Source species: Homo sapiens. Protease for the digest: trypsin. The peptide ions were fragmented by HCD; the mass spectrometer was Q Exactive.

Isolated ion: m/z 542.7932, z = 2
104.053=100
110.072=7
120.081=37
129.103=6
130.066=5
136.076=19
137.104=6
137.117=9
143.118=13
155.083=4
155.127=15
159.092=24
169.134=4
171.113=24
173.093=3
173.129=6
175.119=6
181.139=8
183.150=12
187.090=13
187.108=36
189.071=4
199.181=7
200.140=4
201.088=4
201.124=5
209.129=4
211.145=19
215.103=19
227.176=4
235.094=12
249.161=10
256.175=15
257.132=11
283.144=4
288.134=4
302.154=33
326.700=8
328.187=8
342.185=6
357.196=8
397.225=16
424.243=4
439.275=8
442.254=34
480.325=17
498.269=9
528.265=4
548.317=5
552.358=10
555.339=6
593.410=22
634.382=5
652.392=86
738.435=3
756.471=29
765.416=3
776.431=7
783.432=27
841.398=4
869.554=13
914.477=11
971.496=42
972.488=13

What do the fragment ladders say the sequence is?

The neutral mass is 1083.572 Da for the 2+ precursor at m/z 542.7932.

y series from the C-terminal end, starting value H2O + H+ (19.018):
y1 155.127: +136.109 = K(+8.01)
y2 256.175: +101.048 = T
y3 442.254: +186.079 = W
y4 555.339: +113.085 = L/I
y5 652.392: +97.053 = P
y6 783.432: +131.040 = M
y7 914.477: +131.045 = M
y8 971.496: +57.019 = G
Whole peptide (MH+) minus the last y ion: 113.08 = L/I

The b series is read from the N-terminus and starts from a proton (1.007):
b2 171.113: +170.106 = a gap that could be A + V, or G + L/I
b3 302.154: +131.041 = M

The peptide comes out as LGMMPLWTK(+8), calculated mass 1083.570 Da. Note that the steps do not separate L from I.

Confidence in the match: 0.99
Labelled peaks:
m/z 155.13: y1 +K(+8)
m/z 256.18: y2 +T
m/z 442.25: y3 +W
m/z 555.34: y4 +L
m/z 652.39: y5 +P
m/z 326.70: y5++
m/z 783.43: y6 +M
m/z 914.48: y7 +M
m/z 971.50: y8 +G
m/z 171.11: b2 +LG
m/z 302.15: b3 +M
m/z 137.12: y1-H2O
m/z 424.24: y3-H2O
m/z 634.38: y5-H2O
m/z 765.42: y6-H2O
m/z 143.12: a2
m/z 183.15: PL-CO internal
m/z 189.07: GM internal
m/z 211.15: PL internal
m/z 288.13: WT internal
m/z 342.19: MPL internal
m/z 397.23: PLW internal
m/z 498.27: PLWT internal
m/z 528.27: MPLW internal
m/z 104.05: M immonium
m/z 159.09: W immonium